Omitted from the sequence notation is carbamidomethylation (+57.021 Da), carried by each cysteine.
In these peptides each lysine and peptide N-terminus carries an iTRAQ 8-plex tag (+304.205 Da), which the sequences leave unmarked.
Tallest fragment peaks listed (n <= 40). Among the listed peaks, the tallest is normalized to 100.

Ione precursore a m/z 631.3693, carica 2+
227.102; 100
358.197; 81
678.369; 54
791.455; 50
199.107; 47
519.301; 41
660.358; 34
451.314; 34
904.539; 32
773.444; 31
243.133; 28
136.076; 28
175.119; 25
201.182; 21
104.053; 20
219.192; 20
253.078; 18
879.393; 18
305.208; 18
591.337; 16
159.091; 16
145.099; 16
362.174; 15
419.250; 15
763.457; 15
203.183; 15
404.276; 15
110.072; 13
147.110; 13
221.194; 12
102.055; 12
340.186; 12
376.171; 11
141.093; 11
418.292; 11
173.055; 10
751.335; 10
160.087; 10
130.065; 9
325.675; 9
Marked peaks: 358.197 (y3+) | 419.250 (b1+) | 591.337 (b3+) | 678.369 (b4+) | 791.455 (b5+) | 904.539 (b6+) | 243.133 (y2-H2O+) | 340.186 (y3-H2O+) | 660.358 (b4-H2O+) | 773.444 (b5-H2O+) | 763.457 (a5+) | 102.055 (Imm-E)
Match: NTASILPEI (99%)
Modifications: only the fixed ones
Chemical formula: C49[13C]7H96N13[15N]O18
Mass error: +0.7 ppm
Bond coverage: 5 of 8
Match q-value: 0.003
Termini: one end was not made by the enzyme
Stretches of unproven order: T2-A3, P7-I9

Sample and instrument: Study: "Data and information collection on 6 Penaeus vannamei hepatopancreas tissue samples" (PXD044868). The sample under study is from Penaeus vannamei. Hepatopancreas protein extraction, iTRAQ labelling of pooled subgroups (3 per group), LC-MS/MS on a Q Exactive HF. Sample details: material: hepatopancreas; treatment: white spot syndrome virus infection; time: 12 h post infection. The protein sample was treated with trypsin for digestion. Spectra were acquired on Q Exactive HF.